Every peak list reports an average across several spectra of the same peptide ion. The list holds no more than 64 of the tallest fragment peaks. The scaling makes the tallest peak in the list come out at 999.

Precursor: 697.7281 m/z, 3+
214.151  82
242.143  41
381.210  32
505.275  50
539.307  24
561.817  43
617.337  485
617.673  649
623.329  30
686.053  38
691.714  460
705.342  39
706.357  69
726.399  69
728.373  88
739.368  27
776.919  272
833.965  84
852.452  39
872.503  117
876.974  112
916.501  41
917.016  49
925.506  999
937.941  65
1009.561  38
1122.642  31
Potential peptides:
1. QLPSLTTLDLHSVSPELLK | 90%
Bonds covered: 8 of 18 | Order not fixed by the main ion series: Q1-L2, S4-L5, T7-D9, S12-L17, L18-K19
Fragment ions:
872.503  y8+
1009.561  y9+
505.275  y9++
1122.642  y10+
561.817  y10++
726.399  y13++
776.919  y14++
876.974  y16++
925.506  y17++
617.337  y17+++
242.143  b2+
539.307  b5+
916.501  b17++
917.016  y17-NH3++
623.329  b6-NH3+
214.151  a2+
691.714  precursor-H2O+++
617.673  y17+++ isotope

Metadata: Sample organism: Zea mays. Peptides were fragmented with CID.